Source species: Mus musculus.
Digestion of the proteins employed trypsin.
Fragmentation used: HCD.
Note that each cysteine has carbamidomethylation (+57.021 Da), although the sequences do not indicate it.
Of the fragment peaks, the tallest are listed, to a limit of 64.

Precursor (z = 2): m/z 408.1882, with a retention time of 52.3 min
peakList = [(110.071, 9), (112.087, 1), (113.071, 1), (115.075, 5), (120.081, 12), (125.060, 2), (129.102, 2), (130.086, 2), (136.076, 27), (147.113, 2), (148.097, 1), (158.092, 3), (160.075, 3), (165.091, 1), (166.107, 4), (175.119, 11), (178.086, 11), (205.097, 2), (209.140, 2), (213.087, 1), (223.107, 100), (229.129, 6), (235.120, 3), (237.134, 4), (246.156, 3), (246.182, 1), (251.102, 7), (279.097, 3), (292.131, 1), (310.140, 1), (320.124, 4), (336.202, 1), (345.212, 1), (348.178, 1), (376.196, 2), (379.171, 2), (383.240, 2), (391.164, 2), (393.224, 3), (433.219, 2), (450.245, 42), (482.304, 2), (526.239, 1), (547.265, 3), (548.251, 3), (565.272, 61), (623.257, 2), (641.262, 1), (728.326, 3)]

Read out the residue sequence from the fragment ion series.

Precursor at m/z 408.1882 and 2+, hence neutral mass 814.362 Da.

y series | from C-terminus | start H2O + H+ (19.018):
y1 175.119: +156.101 = R
y2 246.156: +71.037 = A
y3 393.224: +147.068 = F
y4 450.245: +57.021 = G
y5 565.272: +115.027 = D
The last y ion falls 250.10 short of MH+, which corresponds to a gap that could be S + Y

These singly charged ions give only part of the sequence: {250.10}DGFAR.

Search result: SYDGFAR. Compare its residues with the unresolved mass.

250.10 Da is SY, whose residues add up to 250.095.
Whole peptide: calculated 814.361 Da, measured 814.362.

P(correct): 99%
Assignments: 112.09: imm. R-NH3; 120.08: imm. F; 136.08: imm. Y; 158.09: y1-NH3; 175.12: y1; 205.10: int GF; 223.11: a2; 229.13: y2-NH3; 246.16: y2; 251.10: b2; 279.10: int YD; 320.12: int DGF; 376.20: y3-NH3; 391.16: int DGFA; 393.22: y3; 433.22: y4-NH3; 450.25: y4; 547.27: y5-H2O; 548.25: y5-NH3; 565.27: y5